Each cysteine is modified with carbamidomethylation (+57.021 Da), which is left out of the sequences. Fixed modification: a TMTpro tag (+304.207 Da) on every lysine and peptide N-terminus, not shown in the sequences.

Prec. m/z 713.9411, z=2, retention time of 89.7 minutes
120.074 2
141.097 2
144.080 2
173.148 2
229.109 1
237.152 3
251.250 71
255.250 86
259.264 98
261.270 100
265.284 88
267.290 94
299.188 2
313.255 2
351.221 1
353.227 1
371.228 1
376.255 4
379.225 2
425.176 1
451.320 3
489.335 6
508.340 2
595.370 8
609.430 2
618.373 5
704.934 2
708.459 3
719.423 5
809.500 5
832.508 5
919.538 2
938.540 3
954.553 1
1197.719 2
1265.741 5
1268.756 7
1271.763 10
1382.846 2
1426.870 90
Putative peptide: AIETLSGK
How sure: strong
Formula: C51[13C]14H113N11[15N]4O19
Theoretical neutral mass: 1425.8688 Da
Backbone bonds with an ion: 7 of 7
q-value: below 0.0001
Source protein: Insulin-like growth factor 2 mRNA-binding protein 2 (Igf2bp2, A0A9J7FV91)
Residues: 54-61
Species: Cricetulus griseus
Precursor neutral mass: 1425.868 Da
Residues the ladder does not order: none
Peak assignments: 451.320 y1; 508.340 y2; 595.370 y3; 708.459 y4; 809.500 y5; 938.540 y6; 376.255 b1; 489.335 b2; 618.373 b3; 719.423 b4; 832.508 b5; 919.538 b6; 704.934 precursor-18^2; 1426.870 precursor

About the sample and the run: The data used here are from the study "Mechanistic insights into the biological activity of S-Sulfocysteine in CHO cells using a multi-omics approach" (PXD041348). Species: Cricetulus griseus. The sample: run type: fraction series; strain: CHO-K1 GS; material: cells; extract: tryptic peptides, high pH reversed-phase fraction; fraction: fraction 3. The digestion used trypsin. Data were collected on timsTOF Pro.